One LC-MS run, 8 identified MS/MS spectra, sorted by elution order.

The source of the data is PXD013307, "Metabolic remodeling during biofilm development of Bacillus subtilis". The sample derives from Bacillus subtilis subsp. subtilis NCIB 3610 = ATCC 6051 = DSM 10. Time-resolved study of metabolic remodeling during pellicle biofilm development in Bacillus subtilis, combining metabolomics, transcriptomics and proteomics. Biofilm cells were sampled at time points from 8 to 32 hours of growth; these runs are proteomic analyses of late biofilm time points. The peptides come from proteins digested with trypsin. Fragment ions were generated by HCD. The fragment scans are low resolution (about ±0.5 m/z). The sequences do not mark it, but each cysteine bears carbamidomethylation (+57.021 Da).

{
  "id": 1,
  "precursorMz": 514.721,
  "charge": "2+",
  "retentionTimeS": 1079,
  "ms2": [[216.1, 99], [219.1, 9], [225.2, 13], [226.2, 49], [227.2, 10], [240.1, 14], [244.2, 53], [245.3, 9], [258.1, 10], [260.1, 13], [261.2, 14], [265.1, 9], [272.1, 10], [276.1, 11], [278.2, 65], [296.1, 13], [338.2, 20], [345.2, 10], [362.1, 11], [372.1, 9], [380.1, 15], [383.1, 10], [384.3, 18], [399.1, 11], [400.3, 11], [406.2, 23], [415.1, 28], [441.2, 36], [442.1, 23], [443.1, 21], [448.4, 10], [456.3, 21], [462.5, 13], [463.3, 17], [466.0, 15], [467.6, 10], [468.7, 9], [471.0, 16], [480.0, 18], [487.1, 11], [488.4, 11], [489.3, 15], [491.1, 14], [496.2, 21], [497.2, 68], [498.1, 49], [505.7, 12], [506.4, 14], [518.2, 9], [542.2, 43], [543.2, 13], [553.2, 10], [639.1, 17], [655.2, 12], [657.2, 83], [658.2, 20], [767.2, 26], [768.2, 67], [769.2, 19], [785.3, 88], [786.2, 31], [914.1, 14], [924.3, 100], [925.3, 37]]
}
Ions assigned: 216.1: a2 | 244.2: b2 | 260.1: y2-H2O | 278.2: y2 | 372.1: b3 | 441.2: y3 | 487.1: b4 | 505.7: parent-H2O²⁺ | 542.2: y4 | 543.2: y4 isotope | 657.2: y5 | 658.2: y5 isotope | 785.3: y6 | 786.2: y6 isotope
Peptide call: NEQDTYMK
P(correct): 99%
Formula: C42H65N11O17S | Calculated monoisotopic mass: 1027.4281 Da | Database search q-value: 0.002 | Stretches of unproven order: N1-E2, M7-K8

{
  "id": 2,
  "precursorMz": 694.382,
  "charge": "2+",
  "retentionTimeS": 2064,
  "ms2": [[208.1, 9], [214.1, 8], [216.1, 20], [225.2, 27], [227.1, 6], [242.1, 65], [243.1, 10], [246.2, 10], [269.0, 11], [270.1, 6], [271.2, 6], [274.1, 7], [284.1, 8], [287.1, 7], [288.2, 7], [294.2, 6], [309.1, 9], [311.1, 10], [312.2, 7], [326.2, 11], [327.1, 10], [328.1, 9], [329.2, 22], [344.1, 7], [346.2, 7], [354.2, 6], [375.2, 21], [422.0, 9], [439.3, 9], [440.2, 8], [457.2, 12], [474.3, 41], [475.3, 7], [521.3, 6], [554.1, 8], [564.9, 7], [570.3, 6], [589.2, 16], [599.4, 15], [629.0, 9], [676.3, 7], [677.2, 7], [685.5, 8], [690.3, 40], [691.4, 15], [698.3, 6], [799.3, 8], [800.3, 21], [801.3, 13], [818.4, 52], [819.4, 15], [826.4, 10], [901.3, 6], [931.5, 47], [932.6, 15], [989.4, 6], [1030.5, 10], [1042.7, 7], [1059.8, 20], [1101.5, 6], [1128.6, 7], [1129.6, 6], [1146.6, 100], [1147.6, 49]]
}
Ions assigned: 214.1: a2 | 225.2: b2-NH3 | 242.1: b2 | 271.2: y2-NH3 | 288.2: y2 | 311.1: b3-H2O | 329.2: b3 | 375.2: y3 | 439.3: b4-H2O | 457.2: b4 | 474.3: y4 | 475.3: y4 isotope | 521.3: y9-H2O²⁺ | 564.9: y10-H2O²⁺ | 570.3: b5 | 589.2: y5 | 685.5: parent-H2O²⁺ | 690.3: y6 | 691.4: y6 isotope | 698.3: b6 | 799.3: b7 | 818.4: y7 | 819.4: y7 isotope | 931.5: y8 | 932.6: y8 isotope | 1042.7: y9-NH3 | 1128.6: y10-H2O | 1146.6: y10 | 1147.6: y10 isotope
Peptide call: LQSQLQTDVSLR
P(correct): 99%
Formula: C58H102N18O21 | Calculated monoisotopic mass: 1386.7467 Da | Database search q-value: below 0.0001 | Stretches of unproven order: L1-Q2, L11-R12

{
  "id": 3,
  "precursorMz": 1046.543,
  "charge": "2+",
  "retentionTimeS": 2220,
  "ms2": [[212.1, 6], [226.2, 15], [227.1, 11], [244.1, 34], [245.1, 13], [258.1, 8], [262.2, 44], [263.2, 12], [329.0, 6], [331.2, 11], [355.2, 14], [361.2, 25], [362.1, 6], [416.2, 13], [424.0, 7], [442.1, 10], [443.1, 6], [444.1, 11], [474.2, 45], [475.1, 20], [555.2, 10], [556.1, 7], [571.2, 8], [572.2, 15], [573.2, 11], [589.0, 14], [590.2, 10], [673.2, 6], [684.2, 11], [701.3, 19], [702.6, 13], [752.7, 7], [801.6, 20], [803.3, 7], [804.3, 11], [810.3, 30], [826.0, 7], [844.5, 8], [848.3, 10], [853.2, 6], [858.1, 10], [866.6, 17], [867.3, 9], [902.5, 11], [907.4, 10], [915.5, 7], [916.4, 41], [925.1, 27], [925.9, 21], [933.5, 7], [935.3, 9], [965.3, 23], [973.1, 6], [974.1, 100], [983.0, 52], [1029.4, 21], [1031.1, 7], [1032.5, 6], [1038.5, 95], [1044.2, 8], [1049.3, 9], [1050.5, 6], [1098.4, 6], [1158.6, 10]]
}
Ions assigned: 226.2: b2-H2O | 244.1: b2 | 262.2: y2 | 331.2: b3 | 361.2: y3 | 362.1: y3 isotope | 416.2: a4 | 444.1: b4 | 474.2: y4 | 555.2: b5-NH3 | 571.2: y5-H2O | 572.2: b5 or y5-NH3 | 589.0: y5 | 673.2: a6 | 684.2: b6-NH3 | 701.3: b6 | 702.6: y6 | 848.3: b7 | 866.6: b15²⁺ | 907.4: a8 | 916.4: b16²⁺ or y16-H2O²⁺ | 925.1: y16²⁺ | 935.3: b8 | 983.0: y17²⁺ | 1032.5: b9-NH3 | 1038.5: parent-NH3²⁺ | 1049.3: b9
Peptide call: KDSLQEFSNANRLDLVDK
P(correct): 99%
Formula: C89H146N26O32 | Calculated monoisotopic mass: 2091.0596 Da | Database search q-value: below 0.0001 | Stretches of unproven order: Q5-E6, A10-R12, D17-K18

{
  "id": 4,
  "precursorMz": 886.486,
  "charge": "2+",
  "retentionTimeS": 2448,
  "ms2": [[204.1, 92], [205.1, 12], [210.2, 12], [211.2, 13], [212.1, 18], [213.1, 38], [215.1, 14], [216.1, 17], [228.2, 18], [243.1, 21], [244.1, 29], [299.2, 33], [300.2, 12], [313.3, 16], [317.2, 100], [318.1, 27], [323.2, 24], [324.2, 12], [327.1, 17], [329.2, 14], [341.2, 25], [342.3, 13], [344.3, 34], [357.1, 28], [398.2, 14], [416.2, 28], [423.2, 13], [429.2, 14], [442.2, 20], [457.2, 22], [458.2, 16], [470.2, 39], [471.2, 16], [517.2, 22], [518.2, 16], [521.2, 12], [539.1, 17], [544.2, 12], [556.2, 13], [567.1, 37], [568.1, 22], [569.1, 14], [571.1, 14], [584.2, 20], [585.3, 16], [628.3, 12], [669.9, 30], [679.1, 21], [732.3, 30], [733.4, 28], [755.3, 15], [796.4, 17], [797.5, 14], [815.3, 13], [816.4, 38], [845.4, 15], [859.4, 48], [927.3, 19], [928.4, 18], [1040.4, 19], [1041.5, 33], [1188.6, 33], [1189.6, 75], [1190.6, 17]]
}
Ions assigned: 204.1: y2 | 210.2: b2-H2O | 211.2: b2-NH3 | 228.2: b2 | 299.2: y3-H2O | 313.3: a3 | 317.2: y3 | 323.2: b3-H2O | 341.2: b3 | 398.2: y4-H2O | 416.2: y4 | 423.2: y8²⁺ | 442.2: a4 | 470.2: b4 | 471.2: b4 isotope | 517.2: y5 | 584.2: b5 | 628.3: y6-NH3 or b11²⁺ | 732.3: y7 | 796.4: b7 | 845.4: y8 | 927.3: b8 | 1040.4: b9 | 1188.6: y11
Peptide call: KVLENPDMISQTVLGK
P(correct): 99%
Formula: C77H134N20O25S | Calculated monoisotopic mass: 1770.9550 Da | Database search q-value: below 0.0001 | Stretches of unproven order: K1-V2, P6-D7, S10-Q11, G15-K16

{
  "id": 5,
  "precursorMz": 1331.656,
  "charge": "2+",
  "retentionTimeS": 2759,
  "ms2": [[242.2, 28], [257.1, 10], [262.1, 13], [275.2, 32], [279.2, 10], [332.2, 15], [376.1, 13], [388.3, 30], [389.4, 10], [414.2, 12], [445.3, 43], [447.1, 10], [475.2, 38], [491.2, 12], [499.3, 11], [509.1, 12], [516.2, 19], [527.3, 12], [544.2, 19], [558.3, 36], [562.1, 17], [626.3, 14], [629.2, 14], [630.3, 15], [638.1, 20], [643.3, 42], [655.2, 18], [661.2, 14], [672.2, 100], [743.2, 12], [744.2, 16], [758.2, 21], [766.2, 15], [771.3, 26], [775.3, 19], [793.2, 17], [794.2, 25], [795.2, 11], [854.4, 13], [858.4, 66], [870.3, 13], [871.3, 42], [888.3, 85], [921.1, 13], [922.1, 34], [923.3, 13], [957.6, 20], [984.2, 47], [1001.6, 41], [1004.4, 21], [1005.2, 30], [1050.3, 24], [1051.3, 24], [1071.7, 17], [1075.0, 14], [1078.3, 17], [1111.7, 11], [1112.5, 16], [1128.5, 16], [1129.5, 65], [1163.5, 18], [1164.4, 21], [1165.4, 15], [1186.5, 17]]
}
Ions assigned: 257.1: y2-H2O | 275.2: y2 | 279.2: b2 | 388.3: y3 | 389.4: y3 isotope | 491.2: b4-H2O | 499.3: y4-NH3 | 509.1: b4 | 516.2: y4 | 629.2: y5 | 743.2: y6 | 775.3: b6-H2O | 793.2: b6 | 854.4: y7-H2O | 871.3: y14²⁺ | 1050.3: b8 | 1111.7: y9-NH3 | 1128.5: y9 | 1163.5: b9
Peptide call: DYETFHQEIEELQQENLQLKK
P(correct): 99%
Formula: C117H180N30O41 | Calculated monoisotopic mass: 2661.2922 Da | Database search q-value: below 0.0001 | Stretches of unproven order: D1-Y2, E3-T4, F5-H6, E10-L12, Q13-E15

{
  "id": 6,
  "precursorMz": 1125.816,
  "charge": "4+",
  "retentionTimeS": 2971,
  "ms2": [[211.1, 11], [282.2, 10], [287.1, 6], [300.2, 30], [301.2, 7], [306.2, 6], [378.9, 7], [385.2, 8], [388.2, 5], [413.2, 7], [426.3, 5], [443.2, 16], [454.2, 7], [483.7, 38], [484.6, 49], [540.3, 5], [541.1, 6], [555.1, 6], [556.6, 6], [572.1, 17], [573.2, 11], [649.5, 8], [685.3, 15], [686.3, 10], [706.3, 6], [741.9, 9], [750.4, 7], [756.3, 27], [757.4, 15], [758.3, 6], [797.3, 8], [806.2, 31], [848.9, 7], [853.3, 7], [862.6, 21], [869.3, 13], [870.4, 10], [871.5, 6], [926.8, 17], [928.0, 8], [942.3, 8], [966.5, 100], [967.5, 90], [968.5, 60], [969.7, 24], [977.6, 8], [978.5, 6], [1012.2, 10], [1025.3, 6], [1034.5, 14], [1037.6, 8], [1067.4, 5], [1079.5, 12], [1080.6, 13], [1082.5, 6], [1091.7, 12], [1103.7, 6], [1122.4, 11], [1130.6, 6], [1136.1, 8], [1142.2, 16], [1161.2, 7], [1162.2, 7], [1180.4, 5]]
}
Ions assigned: 282.2: b3-H2O | 300.2: b3 | 306.2: y2 | 413.2: b4 | 443.2: y3 | 483.7: y8²⁺ | 540.3: y9²⁺ | 555.1: y4-NH3 | 572.1: y4 | 649.5: b11²⁺ | 685.3: y5 | 756.3: y6 | 757.4: y6 isotope | 848.9: y15²⁺ | 869.3: y7 | 926.8: y25³⁺ or b16²⁺ | 966.5: y8 | 1012.2: b27³⁺ | 1067.4: b9 | 1079.5: y9 | 1103.7: y20²⁺
Peptide call: LADLMEEHKTELAQLETLDNGKPINETTNGDIPLAIEHMR
P(correct): 90%
Formula: C192H315N53O67S2 | Calculated monoisotopic mass: 4499.2312 Da | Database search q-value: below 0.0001 | Stretches of unproven order: L1-D3, M5-K9, T10-E11, L12-N20, G21-N25, E26-T27, T28-D31, M39-R40

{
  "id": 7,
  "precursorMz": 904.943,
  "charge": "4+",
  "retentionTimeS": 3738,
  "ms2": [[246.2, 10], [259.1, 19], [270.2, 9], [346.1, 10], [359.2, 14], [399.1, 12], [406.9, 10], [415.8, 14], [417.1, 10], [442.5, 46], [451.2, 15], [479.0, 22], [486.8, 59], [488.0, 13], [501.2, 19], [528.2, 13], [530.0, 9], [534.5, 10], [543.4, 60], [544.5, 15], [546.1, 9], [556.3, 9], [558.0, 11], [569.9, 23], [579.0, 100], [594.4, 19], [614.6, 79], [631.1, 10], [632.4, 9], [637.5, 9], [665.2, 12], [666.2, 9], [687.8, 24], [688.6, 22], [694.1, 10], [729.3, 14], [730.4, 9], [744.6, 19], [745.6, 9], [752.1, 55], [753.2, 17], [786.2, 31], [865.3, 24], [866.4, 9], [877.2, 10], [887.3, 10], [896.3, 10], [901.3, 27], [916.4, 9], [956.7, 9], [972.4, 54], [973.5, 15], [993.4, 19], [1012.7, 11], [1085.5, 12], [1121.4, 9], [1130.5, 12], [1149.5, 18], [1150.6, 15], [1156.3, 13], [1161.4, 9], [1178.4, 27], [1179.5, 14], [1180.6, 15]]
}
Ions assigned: 415.8: b8²⁺ | 451.2: b9²⁺ | 479.0: y5 | 486.8: b10²⁺ | 543.4: b11²⁺ | 579.0: b12²⁺ | 614.6: b13²⁺ | 665.2: y7 | 729.3: b7 | 752.1: y8 | 753.2: y8 isotope | 865.3: y9 | 866.4: y9 isotope | 901.3: b9 | 972.4: b10 | 973.5: b10 isotope | 993.4: y10 | 1085.5: b11 | 1121.4: y11 | 1156.3: b12 | 1178.4: y12 | 1179.5: y12 isotope
Peptide call: RVGSAEETAALAAFLASEEASYITGQQISADGGSMK
P(correct): 90%
Formula: C153H246N42O57S | Calculated monoisotopic mass: 3615.7363 Da | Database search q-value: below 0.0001 | Stretches of unproven order: R1-E7, F14-T24, A30-D31, G32-K36

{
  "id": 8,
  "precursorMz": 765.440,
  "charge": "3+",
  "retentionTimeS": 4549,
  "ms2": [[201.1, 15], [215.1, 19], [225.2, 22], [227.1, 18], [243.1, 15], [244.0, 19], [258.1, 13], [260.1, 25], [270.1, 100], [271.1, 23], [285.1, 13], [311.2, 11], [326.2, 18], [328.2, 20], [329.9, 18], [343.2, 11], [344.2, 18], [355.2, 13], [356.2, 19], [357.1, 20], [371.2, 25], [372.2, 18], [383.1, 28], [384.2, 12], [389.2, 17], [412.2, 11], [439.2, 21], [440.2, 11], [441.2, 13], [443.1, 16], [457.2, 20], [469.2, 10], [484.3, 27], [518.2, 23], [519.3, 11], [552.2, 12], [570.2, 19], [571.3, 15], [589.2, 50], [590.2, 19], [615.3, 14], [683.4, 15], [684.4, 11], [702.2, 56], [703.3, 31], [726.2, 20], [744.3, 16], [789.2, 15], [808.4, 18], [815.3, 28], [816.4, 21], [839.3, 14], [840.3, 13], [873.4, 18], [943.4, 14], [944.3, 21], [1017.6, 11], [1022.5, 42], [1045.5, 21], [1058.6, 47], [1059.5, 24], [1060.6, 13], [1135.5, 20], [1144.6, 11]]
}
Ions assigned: 243.1: y2-NH3 | 260.1: y2 | 270.1: b3 | 355.2: a4 | 383.1: b4 | 389.2: y3 | 484.3: b5 | 518.2: y4 | 589.2: y5 | 590.2: y5 isotope | 615.3: y11²⁺ | 702.2: y6 | 703.3: y6 isotope | 726.2: b9 | 815.3: y7 | 839.3: b10 | 943.4: y8 | 1058.6: y9 | 1059.5: y9 isotope
Peptide call: GVIITGGGALLNGLDQLLAEELK
P(correct): 99%
Formula: C102H176N26O33 | Calculated monoisotopic mass: 2293.2893 Da | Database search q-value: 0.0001 | Stretches of unproven order: G1-I3, G6-A9, L11-N12, G13-L14, L22-K23